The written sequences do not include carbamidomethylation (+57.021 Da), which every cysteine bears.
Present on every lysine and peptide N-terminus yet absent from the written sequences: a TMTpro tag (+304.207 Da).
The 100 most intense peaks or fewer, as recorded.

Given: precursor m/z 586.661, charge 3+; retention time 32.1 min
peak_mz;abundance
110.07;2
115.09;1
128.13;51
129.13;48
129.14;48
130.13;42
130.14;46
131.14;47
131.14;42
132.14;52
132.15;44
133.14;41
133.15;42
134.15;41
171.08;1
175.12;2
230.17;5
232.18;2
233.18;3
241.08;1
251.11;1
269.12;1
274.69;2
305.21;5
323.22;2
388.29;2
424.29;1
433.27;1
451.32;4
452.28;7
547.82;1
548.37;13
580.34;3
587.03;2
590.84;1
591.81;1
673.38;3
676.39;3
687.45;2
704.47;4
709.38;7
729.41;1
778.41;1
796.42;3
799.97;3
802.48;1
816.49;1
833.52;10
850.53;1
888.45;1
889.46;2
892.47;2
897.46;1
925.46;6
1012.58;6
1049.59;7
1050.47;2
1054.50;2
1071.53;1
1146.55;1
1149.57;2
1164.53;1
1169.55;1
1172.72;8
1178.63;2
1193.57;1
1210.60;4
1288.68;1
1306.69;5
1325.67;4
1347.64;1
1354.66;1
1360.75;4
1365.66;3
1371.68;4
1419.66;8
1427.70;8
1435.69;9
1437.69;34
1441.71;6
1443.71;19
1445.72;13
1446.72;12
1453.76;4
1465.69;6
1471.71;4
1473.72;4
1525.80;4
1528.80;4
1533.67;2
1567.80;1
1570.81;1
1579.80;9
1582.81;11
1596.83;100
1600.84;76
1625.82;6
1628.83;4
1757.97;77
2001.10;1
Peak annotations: 451.32 y1 | 548.37 y2 | 274.69 y2++ | 704.47 y3 | 833.52 y4 | 1049.59 y6 | 1178.63 y7 | 1306.69 y8 | 452.28 b1 | 580.34 b2 | 709.38 b3 | 796.42 b4 | 925.46 b5 | 1054.50 b6 | 1210.60 b7 | 687.45 y3-NH3 | 816.49 y4-NH3 | 1288.68 y8-H2O | 778.41 b4-H2O | 1193.57 b7-NH3 | 424.29 a1 | 897.46 a5 | 1757.97 p | 305.21 cleaved tag | 128.13 reporter | 129.13 reporter | 129.14 reporter | 130.13 reporter | 130.14 reporter | 131.14 reporter | 131.14 reporter | 132.14 reporter | 132.15 reporter | 133.14 reporter | 133.15 reporter | 134.15 reporter
Peptide: FQESEERPK
Confidence: 0.90
Calculated mass: 1756.9605 Da
Explained intensity: 62%
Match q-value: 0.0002
Source protein: Heat shock 70 kDa protein 4 (Hspa4, O88600)
Residues: 689-697
Species: Rattus norvegicus

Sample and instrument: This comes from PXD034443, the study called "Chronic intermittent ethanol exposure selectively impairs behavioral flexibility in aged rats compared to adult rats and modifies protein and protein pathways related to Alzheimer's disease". The analysed material came from Rattus norvegicus. Sample details: material: hippocampus; time: aged (70 weeks old at start); tmt mix: ethanol gavage and water gavage rats; fraction: 23. Protein cleavage by trypsin. MS instrument: Q Exactive HF.